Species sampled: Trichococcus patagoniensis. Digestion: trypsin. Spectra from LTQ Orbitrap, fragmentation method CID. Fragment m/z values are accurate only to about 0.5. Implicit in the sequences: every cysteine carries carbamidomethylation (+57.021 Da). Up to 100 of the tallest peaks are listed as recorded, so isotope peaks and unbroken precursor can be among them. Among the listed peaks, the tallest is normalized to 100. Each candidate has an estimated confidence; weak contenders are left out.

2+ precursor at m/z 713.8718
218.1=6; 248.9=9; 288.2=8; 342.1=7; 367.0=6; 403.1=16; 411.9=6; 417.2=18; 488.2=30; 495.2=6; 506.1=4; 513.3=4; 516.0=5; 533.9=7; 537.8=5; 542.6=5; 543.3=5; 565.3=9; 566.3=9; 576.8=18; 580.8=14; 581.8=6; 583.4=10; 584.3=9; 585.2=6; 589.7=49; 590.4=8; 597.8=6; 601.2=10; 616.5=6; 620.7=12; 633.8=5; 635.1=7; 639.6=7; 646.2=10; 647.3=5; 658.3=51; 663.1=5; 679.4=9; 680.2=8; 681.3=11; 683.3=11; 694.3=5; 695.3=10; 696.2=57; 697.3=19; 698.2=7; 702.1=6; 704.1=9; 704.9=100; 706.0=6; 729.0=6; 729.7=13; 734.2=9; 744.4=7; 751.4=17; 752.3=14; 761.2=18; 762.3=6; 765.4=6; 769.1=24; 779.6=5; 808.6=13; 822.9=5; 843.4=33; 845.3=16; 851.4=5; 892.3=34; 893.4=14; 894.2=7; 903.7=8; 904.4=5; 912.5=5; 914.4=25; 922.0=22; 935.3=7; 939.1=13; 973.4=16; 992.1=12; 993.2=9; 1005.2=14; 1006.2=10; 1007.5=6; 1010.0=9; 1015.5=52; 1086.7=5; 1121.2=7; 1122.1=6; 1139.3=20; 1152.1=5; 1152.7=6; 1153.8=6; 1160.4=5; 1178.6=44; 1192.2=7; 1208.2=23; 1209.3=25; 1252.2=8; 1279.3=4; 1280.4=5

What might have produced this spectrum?
TFYTANAGLAELR
Assignment confidence: very high

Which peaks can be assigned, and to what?
precursor-18(2+) 704.9, y10 1015.5, y6 658.3, y11(2+) 589.7, y11 1178.6, y8 843.4, y4 488.2, y9 914.4, b7 769.1, y3 417.2, b6-17 681.3, y5 601.2, b2 248.9, y2 288.2, b4-18 495.2